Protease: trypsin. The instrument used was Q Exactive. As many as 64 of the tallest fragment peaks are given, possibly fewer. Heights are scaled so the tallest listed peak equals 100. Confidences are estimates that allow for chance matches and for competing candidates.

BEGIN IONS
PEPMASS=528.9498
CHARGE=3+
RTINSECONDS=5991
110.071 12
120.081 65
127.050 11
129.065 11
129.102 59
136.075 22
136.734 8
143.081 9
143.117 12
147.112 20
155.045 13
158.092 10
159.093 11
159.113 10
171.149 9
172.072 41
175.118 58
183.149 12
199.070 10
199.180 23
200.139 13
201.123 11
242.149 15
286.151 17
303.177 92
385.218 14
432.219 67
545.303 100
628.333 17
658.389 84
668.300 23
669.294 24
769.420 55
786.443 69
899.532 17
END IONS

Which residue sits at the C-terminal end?
R (arginine).

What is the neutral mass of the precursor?
Subtract 1.00728 from the m/z and multiply the result by 3: 1583.828 Da.

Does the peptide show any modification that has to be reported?
None.

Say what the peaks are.
* 175.118 = y1
* 303.177 = y2
* 432.219 = y3
* 545.303 = y4
* 658.389 = y5
* 786.443 = y6
* 899.532 = y7
* 172.072 = b2
* 158.092 = y1-17
* 286.151 = y2-17
* 769.420 = y6-17
* 385.218 = y6-17^2+
* 155.045 = b2-17
* 668.300 = b7-18
* 242.149 = internal LQ

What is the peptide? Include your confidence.
1. GNTGENLLQLLEQR	99%

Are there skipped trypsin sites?
None were missed.